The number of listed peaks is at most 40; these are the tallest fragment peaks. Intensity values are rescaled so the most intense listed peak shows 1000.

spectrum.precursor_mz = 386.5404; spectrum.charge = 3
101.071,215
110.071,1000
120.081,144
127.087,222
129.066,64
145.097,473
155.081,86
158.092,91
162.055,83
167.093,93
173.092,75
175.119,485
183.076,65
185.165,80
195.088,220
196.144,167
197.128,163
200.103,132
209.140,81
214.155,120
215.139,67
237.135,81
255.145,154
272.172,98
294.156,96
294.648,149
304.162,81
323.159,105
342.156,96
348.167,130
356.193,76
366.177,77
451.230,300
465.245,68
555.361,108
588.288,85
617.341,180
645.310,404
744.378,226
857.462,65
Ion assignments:
101.071 immonium Q
110.071 immonium H
120.081 immonium F
145.097 a2
155.081 b2-H2O
158.092 y1-NH3
167.093 int(GH-CO)
173.092 b2
175.119 y1
195.088 int(GH)
200.103 int(AQ)
294.156 int(VGH)
294.648 y4^2
304.162 y2
323.159 y5^2
342.156 int(GHF)
451.230 y3
588.288 y4
645.310 y5
744.378 y6
857.462 y7
Call: TAQLVGHFER - 0.99
Mods: none
Chemical formula: C51H80N16O15
Calculated monoisotopic mass: 1156.5989 Da
Precursor mass error: +0.4 ppm
Backbone bonds with an ion: 8 of 9
Order taken from the database: T1-A2

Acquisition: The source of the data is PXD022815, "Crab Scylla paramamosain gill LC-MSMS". Derived from Scylla paramamosain. Digest: trypsin. Precursors were fragmented using HCD; instrument: Orbitrap Fusion Lumos.